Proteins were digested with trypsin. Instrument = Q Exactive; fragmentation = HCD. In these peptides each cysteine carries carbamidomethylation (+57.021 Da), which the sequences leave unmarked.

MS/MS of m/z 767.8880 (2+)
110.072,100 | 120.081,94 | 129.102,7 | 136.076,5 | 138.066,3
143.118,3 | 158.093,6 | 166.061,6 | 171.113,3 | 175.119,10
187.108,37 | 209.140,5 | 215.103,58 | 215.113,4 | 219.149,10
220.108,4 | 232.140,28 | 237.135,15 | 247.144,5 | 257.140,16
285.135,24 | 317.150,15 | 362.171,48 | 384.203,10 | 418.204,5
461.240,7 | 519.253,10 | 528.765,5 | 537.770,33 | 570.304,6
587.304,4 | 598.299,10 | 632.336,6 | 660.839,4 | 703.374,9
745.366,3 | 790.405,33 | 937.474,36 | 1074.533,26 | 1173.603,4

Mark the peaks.
175.119 [y1] | 232.140 [y2] | 418.204 [y4] | 519.253 [y5] | 632.336 [y6] | 703.374 [y7] | 790.405 [y8] | 937.474 [y9] | 1074.533 [y10] | 537.770 [y10 2+] | 1173.603 [y11] | 587.304 [y11 2+] | 660.839 [y12 2+] | 215.103 [b2] | 362.171 [b3] | 461.240 [b4] | 598.299 [b5] | 745.366 [b6] | 158.093 [y1-NH3] | 215.113 [y2-NH3] | 528.765 [y10-H2O 2+] | 187.108 [a2] | 570.304 [a5] | 209.140 [internal VH-CO] | 219.149 [internal VF-CO] | 237.135 [internal VH] | 247.144 [internal VF] | 257.140 [internal HF-CO] | 285.135 [internal HF] | 384.203 [internal FVH] | 110.072 [H immonium] | 120.081 [F immonium]

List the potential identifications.
DVFVHFSAITGEGR
Confidence: 0.99